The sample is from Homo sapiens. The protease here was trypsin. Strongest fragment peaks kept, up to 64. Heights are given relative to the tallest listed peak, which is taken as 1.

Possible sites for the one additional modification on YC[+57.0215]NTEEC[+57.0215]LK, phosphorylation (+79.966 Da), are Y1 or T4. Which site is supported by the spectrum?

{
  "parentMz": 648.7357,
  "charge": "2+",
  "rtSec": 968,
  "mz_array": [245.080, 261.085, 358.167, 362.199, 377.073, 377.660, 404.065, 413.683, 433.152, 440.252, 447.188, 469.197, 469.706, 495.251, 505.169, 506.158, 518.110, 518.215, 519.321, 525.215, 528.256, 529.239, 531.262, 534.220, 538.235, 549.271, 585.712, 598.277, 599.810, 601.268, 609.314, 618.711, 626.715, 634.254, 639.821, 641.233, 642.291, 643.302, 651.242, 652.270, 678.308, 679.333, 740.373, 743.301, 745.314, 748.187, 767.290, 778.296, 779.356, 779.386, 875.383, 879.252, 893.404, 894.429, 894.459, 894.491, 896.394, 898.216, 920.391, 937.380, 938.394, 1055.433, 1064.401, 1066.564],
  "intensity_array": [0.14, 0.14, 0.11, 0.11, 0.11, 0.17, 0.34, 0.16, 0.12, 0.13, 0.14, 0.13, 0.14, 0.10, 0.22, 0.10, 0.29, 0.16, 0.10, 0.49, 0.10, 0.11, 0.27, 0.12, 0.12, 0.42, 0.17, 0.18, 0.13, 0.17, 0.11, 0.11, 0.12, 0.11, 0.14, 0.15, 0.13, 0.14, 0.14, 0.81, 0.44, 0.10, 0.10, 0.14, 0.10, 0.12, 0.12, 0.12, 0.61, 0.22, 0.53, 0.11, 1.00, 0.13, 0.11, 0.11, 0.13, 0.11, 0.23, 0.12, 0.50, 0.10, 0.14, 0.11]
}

The residue carrying it is Y1: Y[+79.9663]C[+57.0215]NTEEC[+57.0215]LK. The modification must be on Y1, not on T4, to fit b2 at 404.065, y6 at 779.356 and y7 at 893.404.

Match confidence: 99%
Annotation: b2 = 404.065; int(C[+57.0215]NTE) = 505.169; b3 = 518.110; y8-H2O²⁺ = 518.215; y4-H2O = 531.262; y4 = 549.271; y5 = 678.308; b5 = 748.187; y6 = 779.356; y7-H2O = 875.383; y7 = 893.404